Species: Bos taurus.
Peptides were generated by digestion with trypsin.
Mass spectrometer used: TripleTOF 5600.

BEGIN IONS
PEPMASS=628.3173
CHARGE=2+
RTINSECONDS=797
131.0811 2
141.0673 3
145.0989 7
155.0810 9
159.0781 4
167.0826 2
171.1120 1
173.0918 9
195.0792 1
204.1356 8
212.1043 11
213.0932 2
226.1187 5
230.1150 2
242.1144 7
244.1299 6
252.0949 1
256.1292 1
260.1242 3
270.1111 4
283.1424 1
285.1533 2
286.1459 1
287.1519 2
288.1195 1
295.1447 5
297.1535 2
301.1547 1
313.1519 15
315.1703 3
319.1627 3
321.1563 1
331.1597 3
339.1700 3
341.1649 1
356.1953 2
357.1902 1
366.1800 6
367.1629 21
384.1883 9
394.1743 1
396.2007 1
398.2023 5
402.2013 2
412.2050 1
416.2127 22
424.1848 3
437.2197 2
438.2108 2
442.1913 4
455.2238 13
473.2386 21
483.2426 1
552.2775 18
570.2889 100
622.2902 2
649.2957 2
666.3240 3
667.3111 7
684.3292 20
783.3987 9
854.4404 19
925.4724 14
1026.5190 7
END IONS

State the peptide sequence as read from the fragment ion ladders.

The precursor ion (m/z 628.3173, charge 2+) has a neutral mass of 1254.620 Da.

y series from the C-terminal end, starting value H2O + H+ (19.018):
y2 204.1356: +185.1178 = a gap, perhaps G + K
y3 319.1627: +115.0271 = D
y4 416.2127: +97.0500 = P
y6 570.2889: +154.0762 = a gap, perhaps G + P
y7 684.3292: +114.0403 = N
y9 854.4404: +170.1112 = a gap, perhaps A + V, or G + L/I
y10 925.4724: +71.0320 = A
y11 1026.5190: +101.0466 = T
The gap from the last y ion to the whole peptide (MH+) is 229.11, which corresponds to a gap, perhaps Q + T

b ions: N-terminus first, starting mass one proton (1.007):
b2 159.0781: +158.0708 = a gap, perhaps A + S, or G + T
b3 230.1150: +71.0369 = A
b4 331.1597: +101.0447 = T
b5 402.2013: +71.0416 = A
b6 473.2386: +71.0373 = A
b 783.3987: +310.1601 = an unread stretch

Across the two ladders, b 473.2386 to the complement of y 684.3292: 99.07 = V
Across the two ladders, b 783.3987 to the complement of y 570.2889: 97.05 = P
Across the two ladders, b 783.3987 to the complement of y 416.2127: 57.02 = G

Putting the steps together: <gap 158.0708>ATAAVNPGPD<gap 185.1178>. This is not a full sequence.

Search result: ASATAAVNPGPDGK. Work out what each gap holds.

158.0708: AS, 158.069 by calculation
185.1178: GK, 185.116 by calculation
Whole peptide: calculated 1254.620 Da, measured 1254.620.

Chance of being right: 99%
Labelled peaks:
  204.1356 y2
  319.1627 y3
  416.2127 y4
  570.2889 y6
  684.3292 y7
  854.4404 y9
  925.4724 y10
  1026.5190 y11
  159.0781 b2
  230.1150 b3
  331.1597 b4
  402.2013 b5
  473.2386 b6
  783.3987 b9
  301.1547 y3-H2O
  398.2023 y4-H2O
  552.2775 y6-H2O
  666.3240 y7-H2O
  667.3111 y7-NH3
  141.0673 b2-H2O
  212.1043 b3-H2O
  313.1519 b4-H2O
  384.1883 b5-H2O
  455.2238 b6-H2O
  131.0811 a2
  145.0989 internal-AT-CO
  155.0810 internal-PG
  171.1120 internal-AV
  173.0918 internal-AT
  226.1187 internal-ATA-H2O
  242.1144 internal-SAT-H2O
  244.1299 internal-ATA
  260.1242 internal-SAT
  270.1111 internal-GPD
  356.1953 internal-AAVN
  366.1800 internal-NPGP
  367.1629 internal-PGPD
  424.1848 internal-PGPDG